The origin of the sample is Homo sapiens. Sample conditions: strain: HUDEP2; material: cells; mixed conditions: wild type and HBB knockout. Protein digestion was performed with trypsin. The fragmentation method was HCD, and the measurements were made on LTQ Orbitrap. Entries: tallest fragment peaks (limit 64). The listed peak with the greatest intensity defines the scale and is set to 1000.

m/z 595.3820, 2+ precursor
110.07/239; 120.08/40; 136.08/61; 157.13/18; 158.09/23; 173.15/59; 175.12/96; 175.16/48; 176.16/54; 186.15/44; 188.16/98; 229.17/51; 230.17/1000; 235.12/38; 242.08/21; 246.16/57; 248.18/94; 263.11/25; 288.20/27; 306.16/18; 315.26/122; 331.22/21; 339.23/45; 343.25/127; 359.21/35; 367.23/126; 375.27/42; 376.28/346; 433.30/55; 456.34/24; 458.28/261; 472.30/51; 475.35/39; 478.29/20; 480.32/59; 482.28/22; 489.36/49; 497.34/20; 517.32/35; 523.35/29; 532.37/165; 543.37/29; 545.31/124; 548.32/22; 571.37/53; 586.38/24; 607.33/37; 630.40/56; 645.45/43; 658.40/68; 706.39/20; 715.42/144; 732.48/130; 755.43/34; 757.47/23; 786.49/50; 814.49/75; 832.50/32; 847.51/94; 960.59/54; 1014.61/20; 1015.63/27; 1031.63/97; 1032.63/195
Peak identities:
376.28	y1
475.35	y2
532.37	y3
645.45	y4
732.48	y5
847.51	y6
343.25	b1
458.28	b2
545.31	b3
658.40	b4
715.42	b5
814.49	b6
315.26	a1
517.32	a3
630.40	a4
786.49	a6
586.38	precursor-H2O²⁺
230.17	intact tag
Best match: (tmt)-LDSLGVK(tmt)
Certainty: 99%
Modified residues: a TMT 6/10/11-plex tag on the N-terminus and a TMT 6/10/11-plex tag on K7; Calculated monoisotopic mass: 1188.7484 Da; Error: +0.9 ppm; Backbone bonds with an ion: 6 of 6; Protein match: Sacsin (SACS, Q9NZJ4); Residues: 4136-4142; Species: Homo sapiens